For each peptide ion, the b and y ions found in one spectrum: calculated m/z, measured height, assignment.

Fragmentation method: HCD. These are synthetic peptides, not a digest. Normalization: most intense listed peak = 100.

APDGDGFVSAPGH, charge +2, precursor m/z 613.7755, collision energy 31
156.077 (42) y(1), 169.097 (11) b(2), 213.098 (8) y(2)
284.124 (10) b(3), 310.151 (100) y(3), 341.146 (4) b(4)
381.188 (15) y(4), 456.173 (13) b(5), 468.220 (25) y(5)
513.194 (3) b(6), 567.289 (20) y(6), 578.257 (70) y(12) 2+
660.262 (7) b(7), 714.357 (5) y(7), 759.331 (6) b(8)
771.378 (13) y(8), 846.363 (6) b(9), 886.405 (5) y(9)
917.400 (6) b(10), 943.427 (11) y(10), 1058.454 (15) y(11)
1071.474 (2) b(12)

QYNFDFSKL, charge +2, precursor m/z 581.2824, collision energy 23
132.102 (28) y(1), 260.197 (32) y(2), 292.129 (30) b(2)
347.229 (45) y(3), 378.700 (3) y(6) 2+, 406.172 (8) b(3)
435.721 (18) y(7) 2+, 494.297 (64) y(4), 515.735 (15) b(8) 2+
517.253 (3) y(8) 2+, 553.241 (4) b(4), 609.324 (100) y(5)
668.267 (6) b(5), 756.393 (56) y(6), 815.336 (5) b(6)
870.436 (76) y(7), 902.368 (8) b(7), 1030.463 (3) b(8)
1033.499 (14) y(8)

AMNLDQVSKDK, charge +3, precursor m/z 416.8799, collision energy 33
147.113 (36) y(1), 203.085 (35) b(2), 239.137 (3) y(4) 2+
262.140 (60) y(2), 288.671 (2) y(5) 2+, 317.128 (15) b(3)
352.701 (6) y(6) 2+, 390.235 (26) y(3), 410.214 (18) y(7) 2+
466.756 (22) y(8) 2+, 477.267 (100) y(4), 523.777 (22) y(9) 2+
545.239 (3) b(5), 576.335 (54) y(5), 589.298 (10) y(10) 2+
704.394 (29) y(6), 819.421 (89) y(7), 932.505 (13) y(8)
1046.548 (5) y(9)

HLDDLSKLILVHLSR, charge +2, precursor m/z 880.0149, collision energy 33
175.119 (67) y(1), 251.150 (100) b(2), 375.235 (22) y(3)
481.204 (30) b(4), 512.294 (48) y(4), 594.288 (26) b(5)
681.320 (33) b(6), 724.446 (48) y(6), 754.943 (33) y(13) 2+
809.415 (22) b(7), 837.531 (41) y(7), 950.615 (56) y(8)
1078.709 (37) y(9), 1165.742 (74) y(10), 1247.736 (22) b(11)
1508.880 (100) y(13)

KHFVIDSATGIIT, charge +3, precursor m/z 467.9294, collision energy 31
120.066 (100) y(1), 233.150 (15) y(2), 266.161 (3) b(2)
449.743 (5) b(8) 2+, 500.267 (5) b(9) 2+, 512.298 (10) b(4)
528.777 (22) b(10) 2+, 585.319 (10) b(11) 2+, 625.382 (7) b(5)
740.409 (5) b(6), 827.441 (4) b(7), 898.478 (5) b(8)
1056.547 (54) b(10), 1169.631 (15) b(11)

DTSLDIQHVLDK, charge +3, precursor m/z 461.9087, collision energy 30
147.113 (40) y(1), 217.082 (51) b(2), 262.140 (40) y(2)
304.114 (2) b(3), 306.179 (12) y(5) 2+, 370.208 (4) y(6) 2+
375.224 (41) y(3), 426.751 (36) y(7) 2+, 474.292 (29) y(4)
484.264 (100) y(8) 2+, 540.806 (57) y(9) 2+, 584.322 (82) y(10) 2+
611.351 (68) y(5), 634.846 (2) y(11) 2+, 739.410 (50) y(6)
852.494 (32) y(7), 967.521 (90) y(8)

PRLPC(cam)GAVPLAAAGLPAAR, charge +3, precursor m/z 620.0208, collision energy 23
175.119 (2) y(1), 207.627 (2) y(4) 2+, 363.716 (2) y(8) 2+
376.697 (18) b(7) 2+, 399.235 (2) y(9) 2+, 414.246 (48) y(4)
426.231 (31) b(8) 2+, 474.758 (24) b(9) 2+, 504.303 (100) y(11) 2+
527.330 (13) y(5), 531.300 (27) b(10) 2+, 553.838 (4) y(12) 2+
566.818 (58) b(11) 2+, 584.352 (95) y(6), 602.337 (72) b(12) 2+
637.856 (55) b(13) 2+, 655.389 (49) y(7), 666.366 (31) b(14) 2+
681.350 (2) b(6), 722.908 (18) b(15) 2+, 726.426 (49) y(8)
746.409 (2) y(16) 2+, 752.387 (21) b(7), 797.463 (32) y(9)
851.456 (84) b(8), 910.547 (8) y(10), 1007.600 (32) y(11)
1061.592 (7) b(10), 1132.630 (5) b(11), 1203.667 (2) b(12)